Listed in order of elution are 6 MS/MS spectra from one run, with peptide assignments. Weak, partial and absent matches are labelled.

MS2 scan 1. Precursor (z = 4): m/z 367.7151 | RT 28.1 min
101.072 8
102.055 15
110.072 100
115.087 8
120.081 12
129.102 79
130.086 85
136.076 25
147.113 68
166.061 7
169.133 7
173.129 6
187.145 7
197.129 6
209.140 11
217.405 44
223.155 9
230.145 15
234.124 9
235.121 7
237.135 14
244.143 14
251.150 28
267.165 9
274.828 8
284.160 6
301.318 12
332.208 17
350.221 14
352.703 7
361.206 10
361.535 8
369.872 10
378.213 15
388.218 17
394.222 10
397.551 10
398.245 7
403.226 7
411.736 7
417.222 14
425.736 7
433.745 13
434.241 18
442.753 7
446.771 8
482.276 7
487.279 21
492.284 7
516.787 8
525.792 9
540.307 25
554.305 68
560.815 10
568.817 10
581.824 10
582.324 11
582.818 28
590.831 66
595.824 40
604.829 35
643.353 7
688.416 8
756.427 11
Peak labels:
147.113 y1 +K
425.736 b7(2+)
284.160 b7(3+)
482.276 b8(2+) +L
525.792 b9(2+) +S
554.305 b10(2+) +G
369.872 b10(3+)
604.829 b11(2+) +T
129.102 y1-H2O
130.086 y1-NH3
352.703 b6-NH3(2+)
417.222 b7-NH3(2+)
516.787 b9-H2O(2+)
595.824 b11-H2O(2+)
102.055 imm E
110.072 imm H
Possible identities: {"HRSLARELSGTIK": "secure, 99%"}
Calculated mass: 1466.8318 Da
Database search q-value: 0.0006
From protein: Large ribosomal subunit protein uL11 (Rpl12, P35979)
Species: Mus musculus

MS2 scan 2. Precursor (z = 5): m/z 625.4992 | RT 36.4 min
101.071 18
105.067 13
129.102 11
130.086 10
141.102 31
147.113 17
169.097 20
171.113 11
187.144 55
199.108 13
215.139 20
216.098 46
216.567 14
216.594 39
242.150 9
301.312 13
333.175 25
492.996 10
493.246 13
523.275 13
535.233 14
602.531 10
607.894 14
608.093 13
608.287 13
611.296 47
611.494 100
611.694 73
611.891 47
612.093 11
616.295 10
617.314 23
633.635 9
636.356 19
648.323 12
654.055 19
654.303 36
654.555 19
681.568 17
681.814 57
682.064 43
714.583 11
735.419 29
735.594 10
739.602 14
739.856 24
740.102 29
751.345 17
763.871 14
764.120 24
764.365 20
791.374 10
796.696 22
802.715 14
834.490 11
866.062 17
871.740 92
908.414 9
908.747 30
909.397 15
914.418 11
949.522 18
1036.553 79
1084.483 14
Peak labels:
147.113 y1 +K
333.175 y3 +GE
535.233 y5 +SD
648.323 y6 +L
1084.483 y10
796.696 y21(3+)
871.740 y23(3+) +PQ
914.418 y24(3+) +Q
611.296 y27(5+) +PTI
169.097 b2 +AP
129.102 y1-H2O
130.086 y1-NH3
141.102 a2
242.150 a3
101.071 imm Q
611.494 y27(5+)+i
611.694 y27(5+)+2i
611.891 y27(5+)+3i
Possible identities: {"APTIQPQHSHEAVRRDTDAYSDLSDGEK": "probable, 90%"}
Calculated mass: 3122.4653 Da
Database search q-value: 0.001
From protein: Protein FAM131B (Fam131b, Q3TY60)
Species: Mus musculus

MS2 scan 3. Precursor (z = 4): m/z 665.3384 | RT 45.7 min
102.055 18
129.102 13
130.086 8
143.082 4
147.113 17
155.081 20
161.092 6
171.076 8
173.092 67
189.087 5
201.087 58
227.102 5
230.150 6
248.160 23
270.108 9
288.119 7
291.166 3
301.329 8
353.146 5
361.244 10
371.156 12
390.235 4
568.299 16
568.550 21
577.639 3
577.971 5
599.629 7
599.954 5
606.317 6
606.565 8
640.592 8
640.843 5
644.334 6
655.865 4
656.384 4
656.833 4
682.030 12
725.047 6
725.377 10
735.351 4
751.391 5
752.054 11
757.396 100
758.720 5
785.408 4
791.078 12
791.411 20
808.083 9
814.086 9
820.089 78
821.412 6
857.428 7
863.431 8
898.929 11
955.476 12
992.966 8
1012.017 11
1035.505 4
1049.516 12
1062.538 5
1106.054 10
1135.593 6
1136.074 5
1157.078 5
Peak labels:
147.113 y1 +K
248.160 y2 +T
361.244 y3 +L
577.639 y15(3+)
644.334 y17(3+) +AE
682.030 y18(3+) +I
725.047 y19(3+) +E
1135.593 y20(2+) +P
757.396 y20(3+)
791.078 y21(3+) +T
820.089 y22(3+) +S
201.087 b2 +AE
288.119 b3 +S
129.102 y1-H2O
130.086 y1-NH3
230.150 y2-H2O
270.108 b3-H2O
371.156 b4-H2O
173.092 a2
161.092 internal-ST-CO
171.076 internal-ST-H2O
189.087 internal-ST
227.102 internal-PE
102.055 imm E
577.971 y15(3+)+i
725.377 y19(3+)+i
791.411 y21(3+)+i
Possible identities: {"AESTPEIAEQRGERDSQTQAILTK": "probable, 90%"}
Calculated mass: 2657.3257 Da
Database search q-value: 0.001
From protein: COP9 signalosome complex subunit 1 (Gps1, Q99LD4)
Species: Mus musculus

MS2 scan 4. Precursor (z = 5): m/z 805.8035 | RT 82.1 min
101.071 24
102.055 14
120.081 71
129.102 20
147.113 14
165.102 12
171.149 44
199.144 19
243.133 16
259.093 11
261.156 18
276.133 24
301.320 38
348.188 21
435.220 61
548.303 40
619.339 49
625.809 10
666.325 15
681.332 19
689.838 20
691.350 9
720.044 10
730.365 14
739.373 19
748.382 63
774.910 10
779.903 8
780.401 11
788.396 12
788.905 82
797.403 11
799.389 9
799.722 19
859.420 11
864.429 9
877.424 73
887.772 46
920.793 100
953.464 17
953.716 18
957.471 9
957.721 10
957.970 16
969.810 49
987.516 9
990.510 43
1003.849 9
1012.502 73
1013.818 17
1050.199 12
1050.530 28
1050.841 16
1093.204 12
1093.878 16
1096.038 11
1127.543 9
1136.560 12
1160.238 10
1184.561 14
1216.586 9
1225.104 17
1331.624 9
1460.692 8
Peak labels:
147.113 y1 +K
261.156 y2 +N
348.188 y3 +S
435.220 y4 +S
548.303 y5 +L
619.339 y6 +A
748.382 y7 +E
877.424 y8 +E
990.510 y9 +L
1225.104 y22(2+)
199.144 b2 +VV
739.373 b13(2+)
788.905 b14(2+) +V
1096.038 b20(2+)
887.772 b24(3+)
920.793 b25(3+) +V
969.810 b26(3+) +F
1012.502 b27(3+) +Q
1050.199 b28(3+) +L
1093.204 b29(3+) +E
129.102 y1-H2O
730.365 y7-H2O
859.420 y8-H2O
1216.586 y22-NH3(2+)
1460.692 b13-NH3
779.903 b14-H2O(2+)
780.401 b14-NH3(2+)
171.149 a2
243.133 internal-LE
259.093 internal-EE
276.133 internal-FQ
101.071 imm Q
102.055 imm E
120.081 imm F
1050.530 b28(3+)+i
Possible identities: {"VVQTDETARKPDHVPVSSEDERNAVFQLEEALSSNK": "probable, 90%"}
Calculated mass: 4023.9774 Da
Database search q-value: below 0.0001
From protein: Ubiquitin-like modifier-activating enzyme 6 (Uba6, Q8C7R4)
Species: Mus musculus

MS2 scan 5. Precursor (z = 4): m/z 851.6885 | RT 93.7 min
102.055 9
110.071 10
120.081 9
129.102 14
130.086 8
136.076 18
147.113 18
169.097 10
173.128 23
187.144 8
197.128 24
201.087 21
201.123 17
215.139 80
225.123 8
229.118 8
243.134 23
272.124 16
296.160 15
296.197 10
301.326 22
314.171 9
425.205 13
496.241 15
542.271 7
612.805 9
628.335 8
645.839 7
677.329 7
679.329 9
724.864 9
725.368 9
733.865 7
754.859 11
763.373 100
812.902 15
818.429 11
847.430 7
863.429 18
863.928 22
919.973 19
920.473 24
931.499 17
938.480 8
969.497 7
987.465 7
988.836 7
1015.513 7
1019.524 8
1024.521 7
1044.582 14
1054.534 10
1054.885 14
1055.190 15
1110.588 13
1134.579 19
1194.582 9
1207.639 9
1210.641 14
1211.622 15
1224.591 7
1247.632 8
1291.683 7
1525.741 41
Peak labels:
147.113 y1 +K
1194.582 y10
679.329 y11(2+) +Y
1525.741 y13 +PA
763.373 y13(2+)
812.902 y14(2+) +V
542.271 y14(3+)
863.429 y15(2+) +T
919.973 y16(2+) +I
969.497 y17(2+) +V
1210.641 y22(2+)
1054.534 y29(3+)
243.134 b2 +EI
314.171 b3 +A
847.430 b8
733.865 b14(2+)
129.102 y1-H2O
130.086 y1-NH3
754.859 y13-NH3(2+)
225.123 b2-H2O
296.160 b3-H2O
425.205 b4-H2O
496.241 b5-H2O
724.864 b14-H2O(2+)
931.499 b18-NH3(2+)
102.055 a1
215.139 a2
169.097 internal-PA
173.128 internal-VT-CO
197.128 internal-PV
201.087 internal-AE
201.123 internal-VT
272.124 internal-AEA
110.071 imm H
120.081 imm F
136.076 imm Y
725.368 b14-H2O(2+)+i
863.928 y15(2+)+i
920.473 y16(2+)+i
Possible identities: {"EIAEAYLGHPVTNAVITVPAYFNDSQRQATK": "probable, 90%"}
Calculated mass: 3402.7208 Da
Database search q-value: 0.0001

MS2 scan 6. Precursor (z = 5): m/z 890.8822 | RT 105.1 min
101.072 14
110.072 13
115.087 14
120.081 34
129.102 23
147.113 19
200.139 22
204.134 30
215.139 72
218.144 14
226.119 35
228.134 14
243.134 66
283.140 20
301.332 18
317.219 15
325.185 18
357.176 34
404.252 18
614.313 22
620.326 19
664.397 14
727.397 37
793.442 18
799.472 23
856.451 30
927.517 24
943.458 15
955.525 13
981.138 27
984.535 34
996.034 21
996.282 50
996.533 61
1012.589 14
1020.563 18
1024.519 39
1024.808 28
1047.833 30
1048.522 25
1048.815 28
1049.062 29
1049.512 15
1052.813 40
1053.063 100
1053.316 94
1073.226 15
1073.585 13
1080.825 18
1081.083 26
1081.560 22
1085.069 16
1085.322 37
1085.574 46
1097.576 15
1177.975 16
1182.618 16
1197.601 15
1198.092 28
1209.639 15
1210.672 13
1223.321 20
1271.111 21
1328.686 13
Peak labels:
147.113 y1 +K
204.134 y2 +G
317.219 y3 +L
664.397 y6 +SLF
793.442 y7 +E
1020.563 y9 +NL
996.034 y18(2+)
243.134 b2 +IE
357.176 b3 +N
129.102 y1-H2O
215.139 a2
101.072 imm Q
110.072 imm H
120.081 imm F
Possible identities: {"IENISNLHQLQMLELGSNRIRAIENIDTLTNLESLFLGK": "uncertain, 60%"}

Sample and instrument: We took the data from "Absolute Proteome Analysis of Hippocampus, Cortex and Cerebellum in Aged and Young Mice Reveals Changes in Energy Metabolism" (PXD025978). This sample is of Mus musculus origin. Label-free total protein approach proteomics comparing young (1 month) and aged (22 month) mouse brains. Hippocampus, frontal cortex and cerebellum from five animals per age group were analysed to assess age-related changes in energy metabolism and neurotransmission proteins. Sample details: strain: C57BL/10J; extract: SDS lysate, MED FASP LysC and trypsin digest. The proteins underwent trypsin digestion. MS instrument: Q Exactive HF | fragmentation: HCD.